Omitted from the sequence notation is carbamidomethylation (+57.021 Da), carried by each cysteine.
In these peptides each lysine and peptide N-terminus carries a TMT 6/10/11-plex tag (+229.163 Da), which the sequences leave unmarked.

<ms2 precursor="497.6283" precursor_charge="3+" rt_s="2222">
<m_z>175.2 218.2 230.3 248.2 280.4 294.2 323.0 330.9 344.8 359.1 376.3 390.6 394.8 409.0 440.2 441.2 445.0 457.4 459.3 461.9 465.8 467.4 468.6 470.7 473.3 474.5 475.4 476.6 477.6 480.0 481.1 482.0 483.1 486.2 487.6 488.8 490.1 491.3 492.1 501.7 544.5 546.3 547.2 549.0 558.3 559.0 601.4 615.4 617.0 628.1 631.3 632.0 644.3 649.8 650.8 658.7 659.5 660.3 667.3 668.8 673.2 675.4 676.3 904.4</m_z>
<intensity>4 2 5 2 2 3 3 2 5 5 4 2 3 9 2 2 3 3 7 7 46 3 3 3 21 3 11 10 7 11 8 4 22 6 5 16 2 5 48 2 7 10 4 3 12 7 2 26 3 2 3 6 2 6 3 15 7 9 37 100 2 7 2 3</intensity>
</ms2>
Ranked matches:
1) KTQEGINSR (99%)
Molecular formula: C57[13C]8H113N17[15N]2O20 | Error: +0.8 ppm | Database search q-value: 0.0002 | Protein match: 60S ribosomal protein L30 (PAPYR_9459, A0ABQ8UCE6) | Location: 11-19 | Species: Paratrimastix pyriformis | Neutral mass: 1489.863 Da
Explained peaks: 175.2 is y1, 376.3 is y3, 546.3 is y5, 675.4 is y6, 904.4 is y8, 409.0 is b3²⁺, 473.3 is b4²⁺, 558.3 is b6²⁺, 615.4 is b7²⁺, 658.7 is b8²⁺, 492.1 is p-H2O³⁺, 547.2 is y5 13C, 676.3 is y6 13C

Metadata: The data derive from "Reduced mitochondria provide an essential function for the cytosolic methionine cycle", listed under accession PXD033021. Derived from Paratrimastix pyriformis. The sample: material: cells; tmt channels: differential centrifugation subcellular fractions (LOPIT). Enzyme: trypsin. The instrument in this experiment was Orbitrap Fusion; ions were fragmented by CID. The fragment scans are low resolution (about ±0.5 m/z).